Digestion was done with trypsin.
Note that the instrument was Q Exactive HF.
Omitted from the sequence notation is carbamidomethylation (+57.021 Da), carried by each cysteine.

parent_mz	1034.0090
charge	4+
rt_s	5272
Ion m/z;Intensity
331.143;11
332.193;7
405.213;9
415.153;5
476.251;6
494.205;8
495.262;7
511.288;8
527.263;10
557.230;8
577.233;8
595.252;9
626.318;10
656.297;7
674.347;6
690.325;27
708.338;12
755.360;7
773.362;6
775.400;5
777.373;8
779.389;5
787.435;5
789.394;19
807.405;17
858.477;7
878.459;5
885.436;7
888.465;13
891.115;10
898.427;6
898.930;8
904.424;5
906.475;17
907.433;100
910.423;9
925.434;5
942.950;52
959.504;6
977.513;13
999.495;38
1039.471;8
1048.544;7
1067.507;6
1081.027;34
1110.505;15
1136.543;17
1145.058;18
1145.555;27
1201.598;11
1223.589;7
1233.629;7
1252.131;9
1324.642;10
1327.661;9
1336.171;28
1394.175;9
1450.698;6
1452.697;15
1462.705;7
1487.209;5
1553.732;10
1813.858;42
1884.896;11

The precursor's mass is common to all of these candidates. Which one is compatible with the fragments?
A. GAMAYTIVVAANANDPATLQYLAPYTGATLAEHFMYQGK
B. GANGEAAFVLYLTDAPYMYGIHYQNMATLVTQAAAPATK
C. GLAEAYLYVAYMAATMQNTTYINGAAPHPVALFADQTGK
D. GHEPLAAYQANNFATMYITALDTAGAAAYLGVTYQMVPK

Answer: A

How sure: 0.99
Peak annotations:
mz,ion
331.143,b4
332.193,y3
405.213,int. LQY
476.251,int. QYLA
494.205,b5
495.262,y4
511.288,int. PATLQ
595.252,b6
674.347,int. PATLQY
690.325,b7-H2O
708.338,b7
773.362,y6
777.373,y14++
789.394,b8-H2O
807.405,b8
888.465,b9-H2O
891.115,y24+++
898.427,y16-H2O++
898.930,y16-NH3++
906.475,b9
907.433,y16++
910.423,y7
942.950,y17++
959.504,b10-H2O
977.513,b10
999.495,y18++
1039.471,y8
1048.544,b11
1081.027,y19++
1110.505,y9
1136.543,y20-NH3++
1145.058,y20++
1145.555,b12-NH3
1201.598,y21++
1223.589,y10
1233.629,b13
1252.131,y22++
1324.642,y11
1327.661,y24-NH3++
1336.171,y24++
1450.698,y26++
1452.697,y13
1462.705,b15
1553.732,y14
1813.858,y16
1884.896,y17